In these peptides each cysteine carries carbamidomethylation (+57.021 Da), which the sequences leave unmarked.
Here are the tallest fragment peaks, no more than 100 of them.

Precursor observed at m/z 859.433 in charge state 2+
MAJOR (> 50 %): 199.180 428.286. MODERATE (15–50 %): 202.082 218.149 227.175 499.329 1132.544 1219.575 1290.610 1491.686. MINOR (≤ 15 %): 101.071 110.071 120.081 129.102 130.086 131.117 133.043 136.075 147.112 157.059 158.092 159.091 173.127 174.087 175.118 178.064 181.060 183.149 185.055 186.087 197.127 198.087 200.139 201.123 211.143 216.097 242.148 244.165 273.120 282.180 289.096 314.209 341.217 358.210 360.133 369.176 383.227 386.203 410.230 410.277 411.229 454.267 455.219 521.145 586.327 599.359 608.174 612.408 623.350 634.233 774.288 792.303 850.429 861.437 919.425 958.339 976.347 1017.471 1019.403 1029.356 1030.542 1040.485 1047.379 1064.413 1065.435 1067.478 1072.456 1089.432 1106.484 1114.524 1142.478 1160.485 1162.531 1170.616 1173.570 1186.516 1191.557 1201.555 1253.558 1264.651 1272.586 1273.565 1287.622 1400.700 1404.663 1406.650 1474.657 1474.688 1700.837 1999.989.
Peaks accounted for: 158.09 = y1-NH3; 175.12 = y1; 586.33 = y5; 850.43 = precursor-H2O^2+; 1114.52 = b11-H2O; 1173.57 = y11; 1287.62 = y12; 1400.70 = y13
Matches:
1. M[+15.9949]GILNSDTLGNPTNVR, probability 60%

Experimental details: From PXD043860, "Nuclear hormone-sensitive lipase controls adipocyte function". The sample is from Homo sapiens. The proteins were cleaved with trypsin. Run on Q Exactive. The peak lists were processed by MaxQuant, which moves fragments of known charge to their 1+ m/z.